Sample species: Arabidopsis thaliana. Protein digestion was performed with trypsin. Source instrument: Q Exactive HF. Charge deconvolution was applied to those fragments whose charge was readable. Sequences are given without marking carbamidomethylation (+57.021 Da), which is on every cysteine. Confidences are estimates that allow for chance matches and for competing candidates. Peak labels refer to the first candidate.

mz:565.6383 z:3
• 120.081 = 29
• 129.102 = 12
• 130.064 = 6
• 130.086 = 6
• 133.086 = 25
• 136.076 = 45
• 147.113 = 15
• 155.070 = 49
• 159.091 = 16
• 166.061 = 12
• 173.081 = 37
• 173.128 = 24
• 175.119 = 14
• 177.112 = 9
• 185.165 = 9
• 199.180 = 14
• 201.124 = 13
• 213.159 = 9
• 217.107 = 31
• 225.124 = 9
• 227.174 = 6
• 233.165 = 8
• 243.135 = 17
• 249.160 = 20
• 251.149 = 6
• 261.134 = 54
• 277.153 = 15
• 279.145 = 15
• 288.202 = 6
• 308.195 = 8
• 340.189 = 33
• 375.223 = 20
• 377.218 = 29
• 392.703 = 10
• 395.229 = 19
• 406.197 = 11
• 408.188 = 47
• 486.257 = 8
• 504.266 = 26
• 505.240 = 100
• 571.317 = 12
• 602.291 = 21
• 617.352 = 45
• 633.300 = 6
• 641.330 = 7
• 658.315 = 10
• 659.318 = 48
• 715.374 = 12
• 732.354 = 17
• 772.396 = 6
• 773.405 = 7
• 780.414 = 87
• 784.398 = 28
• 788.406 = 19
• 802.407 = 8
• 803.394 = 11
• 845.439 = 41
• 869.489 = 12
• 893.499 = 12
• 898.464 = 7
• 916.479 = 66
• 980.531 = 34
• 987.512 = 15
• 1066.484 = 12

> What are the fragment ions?
y1 +K 147.113
y3 +LD 375.223
y4 +E 504.266
y5 +L 617.352
y6 +Y 780.414
y7 +I 893.499
y8 +S 980.531
b1 +(+27.99)-H 166.061
b2 +L 279.145
b3 +E 408.188
b4 +P 505.240
b5 +P 602.291
b6 +L 715.374
b7 +S 802.407
y1-18 129.102
y1-17 130.086
y4-18 486.257
b2-18 261.134
b7-18 784.398
b7-18^2+ 392.703
a2 251.149
internal-LS-28 173.128
internal-LS 201.124
internal-LE-18 225.124
internal-LE 243.135
internal-IY-28 249.160
internal-IY 277.153
internal-PPL 308.195
internal-LEP 340.189
internal-PPLS 395.229
internal-YLE 406.197
Y immonium 136.076

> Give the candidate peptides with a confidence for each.
(+27.99)-HLEPPLSIYLELDK (fairly high, 90%)

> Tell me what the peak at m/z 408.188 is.
That's b3 at m/z 408.188, in other words the first 3 residues (HLE), charge 1+.

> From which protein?
Acetyl-CoA carboxylase 1 (ACC1, Q38970), residues 1260 to 1273; it is shared, with other genes numbering 3.

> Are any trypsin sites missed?
No missed cleavages.